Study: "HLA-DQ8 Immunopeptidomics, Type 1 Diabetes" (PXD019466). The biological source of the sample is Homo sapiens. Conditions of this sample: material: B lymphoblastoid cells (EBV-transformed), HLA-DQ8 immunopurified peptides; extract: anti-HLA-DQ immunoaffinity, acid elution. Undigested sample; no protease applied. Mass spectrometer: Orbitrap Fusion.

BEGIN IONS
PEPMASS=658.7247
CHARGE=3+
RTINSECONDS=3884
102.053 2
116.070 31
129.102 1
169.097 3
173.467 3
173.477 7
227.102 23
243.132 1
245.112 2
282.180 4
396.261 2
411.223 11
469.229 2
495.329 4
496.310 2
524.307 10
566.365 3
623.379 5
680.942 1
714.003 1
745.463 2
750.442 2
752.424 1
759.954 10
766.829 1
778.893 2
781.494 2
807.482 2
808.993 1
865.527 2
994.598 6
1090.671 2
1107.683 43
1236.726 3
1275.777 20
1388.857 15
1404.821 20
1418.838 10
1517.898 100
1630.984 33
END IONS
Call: VPAKVASKNVIPALELVEP [0.99]
Mods: none; Monoisotopic mass: 1973.1561 Da; Precursor error: -1.9 ppm; Intensity explained: 82%; Bond coverage: 12 of 18; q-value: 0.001; Protein match: Prosaposin (PSAP, P07602); Location: 283-301; Protein's organism: Homo sapiens
Explained peaks:
mz,ion
116.07,y1
169.10,internal-PA
227.10,y2-H2O
243.13,internal-LE
245.11,y2
282.18,internal-IPA
396.26,b4
411.22,internal-PALE
495.33,b5
524.31,internal-PALEL
566.37,b6
623.38,internal-PALELV
750.44,b15-H2O^2
752.42,y7-H2O
781.49,b8
807.48,b16-NH3^2
865.53,b17^2
994.60,b10
1090.67,b11-NH3
1107.68,b11
1275.78,b13
1388.86,b14
1517.90,b15
1630.98,b16